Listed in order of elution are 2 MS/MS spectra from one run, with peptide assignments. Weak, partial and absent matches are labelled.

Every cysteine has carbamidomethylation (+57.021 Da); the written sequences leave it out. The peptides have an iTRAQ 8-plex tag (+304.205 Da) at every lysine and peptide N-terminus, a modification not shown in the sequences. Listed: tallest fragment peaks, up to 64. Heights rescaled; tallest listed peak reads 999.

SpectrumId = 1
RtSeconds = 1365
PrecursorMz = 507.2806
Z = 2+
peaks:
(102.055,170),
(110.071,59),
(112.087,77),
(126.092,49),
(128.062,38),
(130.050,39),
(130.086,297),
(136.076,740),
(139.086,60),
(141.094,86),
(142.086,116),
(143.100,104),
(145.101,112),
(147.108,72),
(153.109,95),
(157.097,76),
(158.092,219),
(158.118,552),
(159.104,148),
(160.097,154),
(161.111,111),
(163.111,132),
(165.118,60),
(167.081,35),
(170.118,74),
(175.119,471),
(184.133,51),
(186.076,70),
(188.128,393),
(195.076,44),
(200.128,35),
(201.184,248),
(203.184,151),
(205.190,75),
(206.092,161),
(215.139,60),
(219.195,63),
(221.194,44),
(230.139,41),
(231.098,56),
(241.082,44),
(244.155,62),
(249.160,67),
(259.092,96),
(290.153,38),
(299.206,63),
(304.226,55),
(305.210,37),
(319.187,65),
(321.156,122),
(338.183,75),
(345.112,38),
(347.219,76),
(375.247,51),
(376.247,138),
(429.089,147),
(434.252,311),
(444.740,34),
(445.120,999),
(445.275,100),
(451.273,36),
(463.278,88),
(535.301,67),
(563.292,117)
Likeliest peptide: no peptide assigned

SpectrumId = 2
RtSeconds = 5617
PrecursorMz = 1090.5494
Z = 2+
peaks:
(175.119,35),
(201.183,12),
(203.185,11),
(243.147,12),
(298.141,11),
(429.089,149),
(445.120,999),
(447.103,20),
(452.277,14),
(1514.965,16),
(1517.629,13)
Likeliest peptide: not identified

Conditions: Organism: Rattus rattus. Proteins were subjected to digestion with trypsin. Which instrument and fragmentation? LTQ Orbitrap Velos and HCD.